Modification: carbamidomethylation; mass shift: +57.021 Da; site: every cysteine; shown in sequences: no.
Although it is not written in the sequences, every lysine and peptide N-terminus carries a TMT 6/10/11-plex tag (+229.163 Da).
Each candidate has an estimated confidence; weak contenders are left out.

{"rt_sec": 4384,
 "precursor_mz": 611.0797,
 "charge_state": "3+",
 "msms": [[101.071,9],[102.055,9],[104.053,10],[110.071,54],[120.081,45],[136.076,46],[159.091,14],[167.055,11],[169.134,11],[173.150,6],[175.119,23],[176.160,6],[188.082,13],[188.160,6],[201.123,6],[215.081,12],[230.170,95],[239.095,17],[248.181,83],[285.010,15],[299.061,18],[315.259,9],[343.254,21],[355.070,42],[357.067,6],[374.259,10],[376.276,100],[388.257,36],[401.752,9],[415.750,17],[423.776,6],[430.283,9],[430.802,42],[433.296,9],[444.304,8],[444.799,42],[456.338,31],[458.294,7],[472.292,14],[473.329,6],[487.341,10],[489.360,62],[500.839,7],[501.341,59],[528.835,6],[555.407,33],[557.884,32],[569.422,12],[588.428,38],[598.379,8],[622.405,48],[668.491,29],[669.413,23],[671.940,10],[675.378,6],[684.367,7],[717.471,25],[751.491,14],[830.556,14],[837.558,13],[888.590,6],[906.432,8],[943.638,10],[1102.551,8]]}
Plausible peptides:
* KTSILLEVLK - confident, 99%
Elemental formula: C77[13C]12H158N15[15N]3O21
Calculated mass: 1830.2163 Da
Bonds covered: 7 of 9
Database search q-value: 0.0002
Measured neutral mass: 1830.217 Da
Residues the ladder does not order: K1-S3
Matched peaks: 376.276: y1; 230.170: tag ion; 489.360: y2; 501.341: b5++; 622.405: b7++; 444.799: b4++; 588.428: y3; 388.257: b3++; 557.884: b6++; 717.471: y4; 830.556: y5; 943.638: y6; 671.940: b8++; 102.055: Imm-E; 888.590: b4

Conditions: Taxon: Oreochromis niloticus niloticus. Recorded for this sample: fraction: 10. The sample was digested using trypsin. Mass spectrometer: Q Exactive. Fragmentation method: HCD.